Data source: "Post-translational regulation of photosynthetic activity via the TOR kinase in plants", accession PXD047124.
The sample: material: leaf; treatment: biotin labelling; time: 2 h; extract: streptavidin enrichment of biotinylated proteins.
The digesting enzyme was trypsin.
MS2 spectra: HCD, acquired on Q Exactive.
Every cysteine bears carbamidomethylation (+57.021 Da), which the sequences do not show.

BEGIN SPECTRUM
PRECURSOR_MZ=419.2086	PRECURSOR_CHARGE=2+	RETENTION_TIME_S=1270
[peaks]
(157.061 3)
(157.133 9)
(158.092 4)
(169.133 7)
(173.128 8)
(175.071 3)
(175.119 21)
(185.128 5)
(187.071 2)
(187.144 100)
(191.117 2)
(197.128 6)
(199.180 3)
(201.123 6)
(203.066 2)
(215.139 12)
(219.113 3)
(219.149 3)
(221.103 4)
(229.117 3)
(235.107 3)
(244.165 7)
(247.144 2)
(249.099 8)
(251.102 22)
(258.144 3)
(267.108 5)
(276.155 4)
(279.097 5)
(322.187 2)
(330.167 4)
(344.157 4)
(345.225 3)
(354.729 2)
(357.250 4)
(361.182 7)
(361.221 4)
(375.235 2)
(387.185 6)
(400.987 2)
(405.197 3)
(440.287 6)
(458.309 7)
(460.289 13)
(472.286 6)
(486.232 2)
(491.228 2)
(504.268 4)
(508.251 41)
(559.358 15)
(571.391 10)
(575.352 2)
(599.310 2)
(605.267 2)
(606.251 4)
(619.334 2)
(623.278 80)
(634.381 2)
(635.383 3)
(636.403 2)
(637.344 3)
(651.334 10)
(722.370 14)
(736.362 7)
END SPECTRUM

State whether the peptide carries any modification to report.
No modification to report.

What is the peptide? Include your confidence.
TLDFGER
Chance of being right: 0.99

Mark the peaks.
158.092 y1-NH3
175.119 y1
187.071 internal GE
187.144 a2
197.128 b2-H2O
201.123 internal LD-CO
215.139 b2
229.117 internal LD
330.167 b3
344.157 y3-NH3
361.182 y3
491.228 y4-NH3
508.251 y4
605.267 y5-H2O
606.251 y5-NH3
623.278 y5
736.362 y6

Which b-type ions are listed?
b2 and b3.

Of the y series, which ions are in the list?
y1, y3, y4, y5 and y6.

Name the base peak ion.
The peak at m/z 187.144 is the ion a2, which here means the first 2 residues (TL), charge 1+, minus CO.

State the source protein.
60S ribosomal protein L8 (LOC104220747, A0A1U7VYE1, Nicotiana sylvestris), residues 31 to 37.